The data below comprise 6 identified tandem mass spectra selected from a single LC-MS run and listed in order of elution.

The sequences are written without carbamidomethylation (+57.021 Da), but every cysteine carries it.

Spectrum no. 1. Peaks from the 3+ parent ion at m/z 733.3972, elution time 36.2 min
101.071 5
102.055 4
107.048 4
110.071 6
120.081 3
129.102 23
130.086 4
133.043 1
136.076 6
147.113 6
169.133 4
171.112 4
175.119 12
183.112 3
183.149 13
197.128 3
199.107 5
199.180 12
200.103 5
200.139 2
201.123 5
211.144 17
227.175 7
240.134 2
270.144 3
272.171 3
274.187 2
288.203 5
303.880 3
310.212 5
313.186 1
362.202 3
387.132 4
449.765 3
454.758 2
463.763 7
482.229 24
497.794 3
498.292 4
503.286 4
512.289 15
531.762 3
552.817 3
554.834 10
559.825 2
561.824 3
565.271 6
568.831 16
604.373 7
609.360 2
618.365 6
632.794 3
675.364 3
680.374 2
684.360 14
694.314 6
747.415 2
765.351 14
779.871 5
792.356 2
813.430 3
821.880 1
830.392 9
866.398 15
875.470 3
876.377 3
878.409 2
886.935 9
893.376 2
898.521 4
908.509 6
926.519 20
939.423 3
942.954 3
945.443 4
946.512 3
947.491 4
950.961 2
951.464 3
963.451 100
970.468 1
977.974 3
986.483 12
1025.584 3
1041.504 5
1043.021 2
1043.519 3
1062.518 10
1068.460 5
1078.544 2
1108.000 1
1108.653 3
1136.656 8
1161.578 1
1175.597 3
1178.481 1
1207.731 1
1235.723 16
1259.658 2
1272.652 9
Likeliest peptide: KFGKHGGTIPIVPTAEFQDR
Est. probability: 99%
Theoretical neutral mass: 2197.1644 Da
Protein: Glutamate dehydrogenase 1, mitochondrial (GLUD1, P00367)
Organism: Homo sapiens
Fragment annotation:
- imm. Q, 101.07
- imm. E, 102.06
- imm. H, 110.07
- imm. F, 120.08
- int VP-CO, 169.13
- int PT-CO, 171.11
- y1, 175.12
- int IP-CO, 183.15
- int VP, 197.13
- int PT, 199.11
- int IP, 211.14
- int PTA, 270.14
- int PIV, 310.21
- b9-H2O++, 454.76
- b9++, 463.76
- y8++, 482.23
- b10-H2O++, 503.29
- b10++, 512.29
- y9++, 531.76
- b11-H2O++, 559.83
- y4, 565.27
- b11++, 568.83
- b12-H2O++, 609.36
- b12++, 618.37
- y5, 694.31
- y6, 765.35
- b8, 813.43
- y7, 866.40
- a9, 898.52
- b9-H2O, 908.51
- b9, 926.52
- y8-H2O, 945.44
- b18-NH3++, 946.51
- y8, 963.45
- y9, 1062.52
- a11, 1108.65
- b11, 1136.66
- y10, 1175.60
- a12, 1207.73
- b12, 1235.72
- y11, 1272.65

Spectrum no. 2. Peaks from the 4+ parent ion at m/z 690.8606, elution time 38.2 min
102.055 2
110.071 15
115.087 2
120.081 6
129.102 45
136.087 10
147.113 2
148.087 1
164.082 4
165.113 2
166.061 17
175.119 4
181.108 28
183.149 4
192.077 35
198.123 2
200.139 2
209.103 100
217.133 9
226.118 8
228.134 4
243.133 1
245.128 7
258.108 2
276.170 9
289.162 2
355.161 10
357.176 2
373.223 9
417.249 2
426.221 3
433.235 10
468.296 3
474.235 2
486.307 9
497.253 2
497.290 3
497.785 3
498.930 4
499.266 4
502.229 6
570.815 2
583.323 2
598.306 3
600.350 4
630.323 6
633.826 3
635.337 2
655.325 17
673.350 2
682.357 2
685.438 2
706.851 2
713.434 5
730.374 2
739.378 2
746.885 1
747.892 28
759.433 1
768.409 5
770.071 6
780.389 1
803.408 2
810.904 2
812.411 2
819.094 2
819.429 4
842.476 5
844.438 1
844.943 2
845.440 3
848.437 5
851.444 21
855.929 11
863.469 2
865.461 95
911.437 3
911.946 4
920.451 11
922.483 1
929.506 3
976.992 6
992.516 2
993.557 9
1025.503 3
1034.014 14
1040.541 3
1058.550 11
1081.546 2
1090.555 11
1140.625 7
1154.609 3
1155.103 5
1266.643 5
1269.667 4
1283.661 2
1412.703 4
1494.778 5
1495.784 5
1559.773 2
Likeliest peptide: AHPFKINLESEPQEFKPIGTAHNR
Est. probability: 99%
Theoretical neutral mass: 2759.4143 Da
Fragment annotation:
- imm. E, 102.06
- imm. H, 110.07
- imm. F, 120.08
- y1, 175.12
- a2, 181.11
- int PQ-CO, 198.12
- int IN-CO, 200.14
- b2, 209.10
- int PF-CO, 217.13
- int PQ, 226.12
- int IN, 228.13
- int LE, 243.13
- int PF, 245.13
- int QE, 258.11
- int FK, 276.17
- y2, 289.16
- int EPQ, 355.16
- int NLE, 357.18
- int PFK, 373.22
- y3, 426.22
- y8++, 433.24
- int PFKI, 486.31
- y4, 497.25
- y13+++, 498.93
- y13+++ M+1, 499.27
- int PQEF, 502.23
- y10++, 570.82
- y5, 598.31
- int PFKIN, 600.35
- int PQEFK, 630.32
- b11++, 633.83
- y11++, 635.34
- y6, 655.33
- b12-H2O++, 673.35
- b12++, 682.36
- int PFKINL, 713.43
- y13-NH3++, 739.38
- y13++, 747.89
- y7, 768.41
- y20+++, 770.07
- y14-H2O++, 803.41
- b14++, 810.90
- y14++, 812.41
- y21+++, 819.09
- y21+++ M+1, 819.43
- y8-NH3, 848.44
- y22+++, 851.44
- y15++, 855.93
- y8, 865.46
- y16-H2O++, 911.44
- y16-H2O++ M+1, 911.95
- y16++, 920.45
- y17++, 976.99
- y9, 993.56
- y18-NH3++, 1025.50
- y18++, 1034.01
- y19-H2O++, 1081.55
- y19++, 1090.56
- y10, 1140.63
- y20++, 1154.61
- y20++ M+1, 1155.10
- b11, 1266.64
- y11, 1269.67
- y13, 1494.78
- y13 M+1, 1495.78

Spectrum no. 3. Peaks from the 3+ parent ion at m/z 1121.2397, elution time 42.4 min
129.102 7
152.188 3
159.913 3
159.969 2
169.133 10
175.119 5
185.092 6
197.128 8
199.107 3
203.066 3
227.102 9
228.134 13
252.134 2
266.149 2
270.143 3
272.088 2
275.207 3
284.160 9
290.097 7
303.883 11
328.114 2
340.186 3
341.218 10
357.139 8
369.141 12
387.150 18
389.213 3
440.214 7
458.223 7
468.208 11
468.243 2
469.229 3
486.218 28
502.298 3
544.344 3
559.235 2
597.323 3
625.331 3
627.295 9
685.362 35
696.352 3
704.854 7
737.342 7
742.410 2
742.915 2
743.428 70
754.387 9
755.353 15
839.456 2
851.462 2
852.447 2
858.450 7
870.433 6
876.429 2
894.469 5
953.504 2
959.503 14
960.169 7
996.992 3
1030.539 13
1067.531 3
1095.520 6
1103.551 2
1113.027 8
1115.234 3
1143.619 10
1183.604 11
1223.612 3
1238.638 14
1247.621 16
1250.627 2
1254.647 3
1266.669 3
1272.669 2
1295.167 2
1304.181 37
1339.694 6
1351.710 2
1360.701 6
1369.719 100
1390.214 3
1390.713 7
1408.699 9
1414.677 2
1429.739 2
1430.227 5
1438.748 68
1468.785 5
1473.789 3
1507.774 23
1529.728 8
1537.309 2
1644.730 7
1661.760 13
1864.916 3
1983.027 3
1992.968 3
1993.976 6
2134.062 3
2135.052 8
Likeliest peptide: SDSPVPTAPTSGGPKPSTASAVPELATDPELEKK
Est. probability: 99%
Theoretical neutral mass: 3360.6937 Da
Protein: N(6)-adenosine-methyltransferase catalytic subunit METTL3 (METTL3, Q86U44)
Organism: Homo sapiens
Fragment annotation:
- y1-H2O, 129.10
- int PV-CO, 169.13
- int SP, 185.09
- int PV, 197.13
- int PT, 199.11
- b2, 203.07
- int PE, 227.10
- int PTA-H2O, 252.13
- int SPV-H2O, 266.15
- int PTA, 270.14
- b3-H2O, 272.09
- y2, 275.21
- int SPV, 284.16
- b3, 290.10
- int PEL, 340.19
- b4-H2O, 369.14
- b4, 387.15
- a5, 458.22
- b5-H2O, 468.21
- int PTAPT, 468.24
- int PELE, 469.23
- b5, 486.22
- int PELEK, 597.32
- int PELATD, 627.30
- y12++, 685.36
- b8-H2O, 737.34
- y6, 743.43
- b8, 755.35
- y7, 858.45
- y8, 959.50
- b22++, 996.99
- y9, 1030.54
- precursor-H2O+++, 1115.23
- y10, 1143.62
- y11-H2O, 1254.65
- y11, 1272.67
- y26-H2O++, 1295.17
- y26++, 1304.18
- y27++, 1339.69
- y12-H2O, 1351.71
- y12, 1369.72
- y28++, 1390.21
- y28++ M+1, 1390.71
- b30-NH3++, 1414.68
- y29-H2O++, 1429.74
- y29-NH3++, 1430.23
- y29++, 1438.75
- y13, 1468.79
- y19, 1983.03
- b22, 1992.97
- b22 M+1, 1993.98

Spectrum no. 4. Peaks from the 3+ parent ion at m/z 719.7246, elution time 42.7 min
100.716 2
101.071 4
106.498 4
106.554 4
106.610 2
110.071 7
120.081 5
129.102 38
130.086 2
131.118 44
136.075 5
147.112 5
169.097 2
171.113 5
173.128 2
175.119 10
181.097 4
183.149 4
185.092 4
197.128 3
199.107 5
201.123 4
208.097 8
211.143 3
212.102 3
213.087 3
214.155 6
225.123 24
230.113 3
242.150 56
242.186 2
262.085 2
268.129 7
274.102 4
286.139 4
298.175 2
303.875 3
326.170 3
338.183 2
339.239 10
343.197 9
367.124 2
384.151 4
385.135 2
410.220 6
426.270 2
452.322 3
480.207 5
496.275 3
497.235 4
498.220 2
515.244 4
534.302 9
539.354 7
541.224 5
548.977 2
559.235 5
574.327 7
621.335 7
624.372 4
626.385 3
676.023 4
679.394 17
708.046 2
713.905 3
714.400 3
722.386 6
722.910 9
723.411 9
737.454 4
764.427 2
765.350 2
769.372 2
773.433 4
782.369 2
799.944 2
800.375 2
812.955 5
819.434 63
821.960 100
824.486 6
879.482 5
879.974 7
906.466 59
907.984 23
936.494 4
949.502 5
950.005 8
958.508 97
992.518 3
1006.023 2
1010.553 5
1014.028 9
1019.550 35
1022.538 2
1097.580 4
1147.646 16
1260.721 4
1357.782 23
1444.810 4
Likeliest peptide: LQTGDPTSPIKLSPTSPVYR
Est. probability: 99%
Theoretical neutral mass: 2156.1477 Da
Protein: Microtubule-associated tumor suppressor candidate 2 (MTUS2, Q5JR59)
Organism: Homo sapiens
Fragment annotation:
- imm. Q, 101.07
- imm. Y, 136.08
- int PT-CO, 171.11
- int LS-CO, 173.13
- y1, 175.12
- int PT-H2O, 181.10
- int PI-CO, 183.15
- int SP, 185.09
- int PV, 197.13
- int PT, 199.11
- int LS, 201.12
- int PI, 211.14
- int QT-H2O, 212.10
- int DP, 213.09
- a2, 214.16
- b2-NH3, 225.12
- int QT, 230.11
- b2, 242.15
- int IK, 242.19
- int PTS-H2O, 268.13
- int TGD, 274.10
- int PTS, 286.14
- int SPI, 298.18
- b3-NH3, 326.17
- y2, 338.18
- int PIK, 339.24
- b3, 343.20
- y7++, 410.22
- int SPIK, 426.27
- int PIKL, 452.32
- int PTSPI, 496.28
- b5-H2O, 497.24
- b5-NH3, 498.22
- b5, 515.24
- y4, 534.30
- int PIKLS, 539.35
- y10++, 574.33
- y5, 621.34
- int PTSPIK, 624.37
- y12++, 679.39
- y13-H2O++, 713.91
- y13-NH3++, 714.40
- y6, 722.39
- y13++, 722.91
- y13++ M+1, 723.41
- y14-H2O++, 764.43
- y14++, 773.43
- b8-H2O, 782.37
- b8, 800.38
- y15-H2O++, 812.96
- y7, 819.43
- y15++, 821.96
- y8, 906.47
- y17++, 907.98
- y18-H2O++, 949.50
- y18-H2O++ M+1, 950.01
- y18++, 958.51
- y19-NH3++, 1014.03
- y9, 1019.55
- y19++, 1022.54
- y10, 1147.65
- y11, 1260.72
- y12, 1357.78
- y13, 1444.81

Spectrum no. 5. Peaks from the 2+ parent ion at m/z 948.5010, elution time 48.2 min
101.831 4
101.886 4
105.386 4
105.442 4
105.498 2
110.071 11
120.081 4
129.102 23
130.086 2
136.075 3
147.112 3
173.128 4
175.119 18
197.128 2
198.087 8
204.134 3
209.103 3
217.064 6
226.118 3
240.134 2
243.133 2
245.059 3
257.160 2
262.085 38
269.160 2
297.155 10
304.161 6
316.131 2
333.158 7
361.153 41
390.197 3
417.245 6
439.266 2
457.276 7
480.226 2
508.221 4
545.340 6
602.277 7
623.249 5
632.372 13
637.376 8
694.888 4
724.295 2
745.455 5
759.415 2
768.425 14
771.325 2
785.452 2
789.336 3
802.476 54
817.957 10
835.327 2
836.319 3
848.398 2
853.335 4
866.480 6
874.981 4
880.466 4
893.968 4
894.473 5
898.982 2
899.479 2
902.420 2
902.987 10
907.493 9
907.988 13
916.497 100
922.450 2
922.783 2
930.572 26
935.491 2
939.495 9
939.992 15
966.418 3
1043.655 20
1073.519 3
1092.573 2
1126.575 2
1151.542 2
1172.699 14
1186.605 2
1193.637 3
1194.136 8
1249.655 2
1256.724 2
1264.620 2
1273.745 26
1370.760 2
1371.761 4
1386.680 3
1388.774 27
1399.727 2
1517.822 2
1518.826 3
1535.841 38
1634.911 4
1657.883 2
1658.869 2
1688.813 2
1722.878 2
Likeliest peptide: M[Oxidation]NVFDTELKGLSKIER
Est. probability: 99%
Theoretical neutral mass: 1894.9822 Da
Protein: Sarcoplasmic/endoplasmic reticulum calcium ATPase 2 (ATP2A2, P16615)
Organism: Homo sapiens
Fragment annotation:
- imm. F, 120.08
- y1, 175.12
- b2-CH4SO, 198.09
- int EL, 243.13
- b2-NH3, 245.06
- b2, 262.09
- b3-CH4SO, 297.16
- y2, 304.16
- a3, 333.16
- b3, 361.15
- y3, 417.25
- y8-NH3++, 457.28
- a4, 480.23
- b4, 508.22
- y4, 545.34
- b5, 623.25
- y5, 632.37
- y11++, 637.38
- y12++, 694.89
- b6, 724.30
- y6, 745.46
- y13-H2O++, 759.42
- y13++, 768.43
- y7-NH3, 785.45
- b7-CH4SO, 789.34
- y7, 802.48
- y14++, 817.96
- b7-H2O, 835.33
- b7-NH3, 836.32
- b7, 853.34
- y15++, 874.98
- b8-CH4SO, 902.42
- precursor-CH4SO++, 916.50
- y8, 930.57
- precursor-H2O++, 939.50
- precursor-NH3++, 939.99
- b8, 966.42
- y9, 1043.66
- b10, 1151.54
- y10, 1172.70
- y11-NH3, 1256.72
- b11, 1264.62
- y11, 1273.75
- y12-H2O, 1370.76
- y12, 1388.77
- y13-H2O, 1517.82
- y13-NH3, 1518.83
- y13, 1535.84
- y14, 1634.91
- b15-CH4SO, 1657.88

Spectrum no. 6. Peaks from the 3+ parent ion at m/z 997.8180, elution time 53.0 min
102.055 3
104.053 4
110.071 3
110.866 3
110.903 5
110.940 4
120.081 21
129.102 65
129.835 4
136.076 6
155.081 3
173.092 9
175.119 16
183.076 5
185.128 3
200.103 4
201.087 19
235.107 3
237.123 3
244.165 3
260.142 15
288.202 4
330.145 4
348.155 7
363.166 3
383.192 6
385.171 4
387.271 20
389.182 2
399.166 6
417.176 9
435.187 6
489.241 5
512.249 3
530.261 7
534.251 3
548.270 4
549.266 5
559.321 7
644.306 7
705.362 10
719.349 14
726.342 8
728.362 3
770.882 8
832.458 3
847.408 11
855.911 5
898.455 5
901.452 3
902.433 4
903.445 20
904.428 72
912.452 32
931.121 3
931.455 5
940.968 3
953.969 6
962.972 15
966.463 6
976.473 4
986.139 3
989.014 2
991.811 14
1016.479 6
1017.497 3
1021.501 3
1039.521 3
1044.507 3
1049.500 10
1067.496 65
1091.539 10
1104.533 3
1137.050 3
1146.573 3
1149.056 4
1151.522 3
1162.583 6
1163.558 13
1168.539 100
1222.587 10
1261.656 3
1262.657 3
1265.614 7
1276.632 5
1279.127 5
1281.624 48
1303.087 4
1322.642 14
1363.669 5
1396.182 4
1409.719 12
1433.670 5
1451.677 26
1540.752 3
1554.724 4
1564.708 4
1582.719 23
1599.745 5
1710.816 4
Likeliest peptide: EAFSLFDRTPTGEMKITYGQCGDVLR
Est. probability: 99%
Theoretical neutral mass: 2990.4266 Da
Protein: Myosin light chain 4 (MYL4, P12829)
Organism: Homo sapiens
Fragment annotation:
- a1, 102.06
- imm. M, 104.05
- imm. F, 120.08
- imm. Y, 136.08
- a2, 173.09
- y1, 175.12
- b2-H2O, 183.08
- b2, 201.09
- int FS, 235.11
- int MK, 260.14
- y2, 288.20
- b3-H2O, 330.15
- b3, 348.16
- int PTGE, 385.17
- y3, 387.27
- int EMK, 389.18
- b4-H2O, 417.18
- b4, 435.19
- b5-H2O, 530.26
- b5, 548.27
- y5, 559.32
- int PTGEMK, 644.31
- y12++, 705.36
- y6, 719.35
- b13++, 726.34
- y13++, 770.88
- y7, 847.41
- b15++, 855.91
- b16-H2O++, 903.45
- y8, 904.43
- b16++, 912.45
- y24+++, 931.12
- y24+++ M+1, 931.46
- b17-H2O++, 953.97
- b17++, 962.97
- b8, 966.46
- precursor-H2O+++, 991.81
- b18++, 1044.51
- b9-H2O, 1049.50
- y19++, 1091.54
- b20++, 1137.05
- y20++, 1149.06
- y10-NH3, 1151.52
- y10, 1168.54
- y21++, 1222.59
- b11, 1265.61
- y22++, 1279.13
- y11, 1281.62
- b23++, 1303.09
- b12, 1322.64
- y24++, 1396.18
- y12, 1409.72
- b13-H2O, 1433.67
- b13, 1451.68
- y13, 1540.75
- a14, 1554.72
- b14-H2O, 1564.71
- b14, 1582.72
- b15, 1710.82

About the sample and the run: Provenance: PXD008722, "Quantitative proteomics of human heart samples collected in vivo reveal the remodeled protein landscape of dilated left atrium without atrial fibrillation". The material is from Homo sapiens. Sample details: material: right atrium biopsy; clinical group: mitral valve regurgitation; fraction: 4. Enzyme used for proteolysis: trypsin. How were the spectra acquired? On Q Exactive, using HCD.